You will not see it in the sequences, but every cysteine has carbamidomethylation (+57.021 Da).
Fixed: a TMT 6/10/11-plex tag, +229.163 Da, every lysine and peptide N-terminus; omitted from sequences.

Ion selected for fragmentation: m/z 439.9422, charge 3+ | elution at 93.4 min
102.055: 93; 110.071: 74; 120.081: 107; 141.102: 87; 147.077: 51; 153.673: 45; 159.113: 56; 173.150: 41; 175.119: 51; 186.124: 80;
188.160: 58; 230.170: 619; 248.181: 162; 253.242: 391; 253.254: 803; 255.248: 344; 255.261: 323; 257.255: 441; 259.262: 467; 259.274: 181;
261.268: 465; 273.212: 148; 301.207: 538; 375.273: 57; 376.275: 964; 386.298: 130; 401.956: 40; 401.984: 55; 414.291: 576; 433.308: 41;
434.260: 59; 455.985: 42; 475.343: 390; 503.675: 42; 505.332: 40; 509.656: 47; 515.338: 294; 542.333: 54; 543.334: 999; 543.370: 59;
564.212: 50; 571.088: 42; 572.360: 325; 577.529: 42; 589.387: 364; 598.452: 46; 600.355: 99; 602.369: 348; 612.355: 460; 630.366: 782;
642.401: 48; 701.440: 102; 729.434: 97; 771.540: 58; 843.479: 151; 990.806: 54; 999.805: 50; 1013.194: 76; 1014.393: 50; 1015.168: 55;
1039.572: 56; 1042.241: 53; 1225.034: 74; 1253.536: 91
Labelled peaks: 102.055 imm. E; 230.170 intact tag; 273.212 a1; 301.207 b1; 376.275 y1; 386.298 a2; 414.291 b2; 475.343 y2; 515.338 a3; 543.334 b3; 572.360 y3-NH3; 589.387 y3; 602.369 a4; 612.355 b4-H2O; 630.366 b4; 701.440 a5; 729.434 b5; 843.479 b6
Proposed peptide: ALESVNVK (99%)
Modified residues: only the fixed ones; Theoretical neutral mass: 1316.8069 Da; Share of listed intensity explained: 56%; Cleavages seen: 7 of 7; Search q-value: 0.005; Stretches of unproven order: none

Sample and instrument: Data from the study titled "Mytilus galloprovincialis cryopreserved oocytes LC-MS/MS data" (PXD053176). Sample organism: Mytilus galloprovincialis. Sample conditions: material: oocytes; multiplexed conditions: seawater control, DMSO 1.5 M, ethylene glycol 1.5 M, each cryoprotectant with flash freezing or monitored slow freezing; fraction: 4. Enzyme: trypsin. Spectra from LTQ Orbitrap Elite.